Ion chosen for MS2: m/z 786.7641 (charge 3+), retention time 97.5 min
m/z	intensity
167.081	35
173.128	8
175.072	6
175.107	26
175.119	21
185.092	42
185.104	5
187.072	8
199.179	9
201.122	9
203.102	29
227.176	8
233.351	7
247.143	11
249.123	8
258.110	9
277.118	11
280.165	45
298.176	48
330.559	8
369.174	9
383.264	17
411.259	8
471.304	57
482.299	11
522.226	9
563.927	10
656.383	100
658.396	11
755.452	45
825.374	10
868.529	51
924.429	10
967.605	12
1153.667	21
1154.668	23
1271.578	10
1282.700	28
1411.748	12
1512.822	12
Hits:
#1 TTPSIIAYTQEGEVLVGQPAKR (0.90)
Molecular formula: C104H172N28O34
Explained intensity: 77%
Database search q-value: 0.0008
Observed mass: 2357.270 Da
Residues whose order the peaks leave open: P3-Q10, G12-E13, G17-Q18, P19-K21
Interpreted peaks: {"173.128": "int SI-CO", "175.107": "a2", "175.119": "y1", "185.092": "b2-H2O", "187.072": "int EG", "199.179": "int II-CO", "201.122": "int SI", "203.102": "b2", "227.176": "int II", "258.110": "int QE", "280.165": "int PSI-H2O", "298.176": "int PSI", "369.174": "b4-H2O", "411.259": "int PSII", "471.304": "y4", "482.299": "int PSIIA", "656.383": "y6", "755.452": "y7", "868.529": "y8", "967.605": "y9", "1153.667": "y11", "1154.668": "y11 isotope", "1282.700": "y12"}

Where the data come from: The proteins had been digested by trypsin. Measured on Q Exactive.